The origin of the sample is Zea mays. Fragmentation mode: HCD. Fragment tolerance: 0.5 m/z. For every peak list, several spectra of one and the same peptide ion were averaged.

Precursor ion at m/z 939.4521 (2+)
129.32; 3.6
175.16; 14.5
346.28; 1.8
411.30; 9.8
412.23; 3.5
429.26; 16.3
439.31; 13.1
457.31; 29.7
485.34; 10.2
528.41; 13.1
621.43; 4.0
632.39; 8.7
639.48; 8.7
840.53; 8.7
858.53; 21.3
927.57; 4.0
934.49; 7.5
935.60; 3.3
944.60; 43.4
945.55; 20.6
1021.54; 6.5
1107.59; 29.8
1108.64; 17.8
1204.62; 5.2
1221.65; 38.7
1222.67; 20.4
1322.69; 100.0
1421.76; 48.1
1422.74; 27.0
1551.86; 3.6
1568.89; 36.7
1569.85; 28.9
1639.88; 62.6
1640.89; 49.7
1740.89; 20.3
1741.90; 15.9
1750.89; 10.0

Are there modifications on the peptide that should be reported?
No, there is none to report.

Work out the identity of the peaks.
y1 175.16
a4 429.26
b4-H2O 439.31
b4 457.31
y3 485.34
a5 528.41
y4 632.39
b6-H2O 639.48
y6-NH3 840.53
y7-NH3 927.57
b8 934.49
b8 isotope 935.60
y7 944.60
y7 isotope 945.55
b9 1021.54
y8 1107.59
y8 isotope 1108.64
y9-NH3 1204.62
y9 1221.65
y9 isotope 1222.67
y10 1322.69
y11 1421.76
y11 isotope 1422.74
y12-NH3 1551.86
y12 1568.89
y12 isotope 1569.85
y13 1639.88
y13 isotope 1640.89
y14 1740.89
y14 isotope 1741.90

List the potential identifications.
HTAFVTNYSPQFYFR, 99%

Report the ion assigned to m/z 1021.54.
m/z 1021.54 = b9; the first 9 residues (HTAFVTNYS), charge 1+.

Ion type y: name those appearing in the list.
y1, y3, y4, y7, y8, y9, y10, y11, y12, y13 and y14.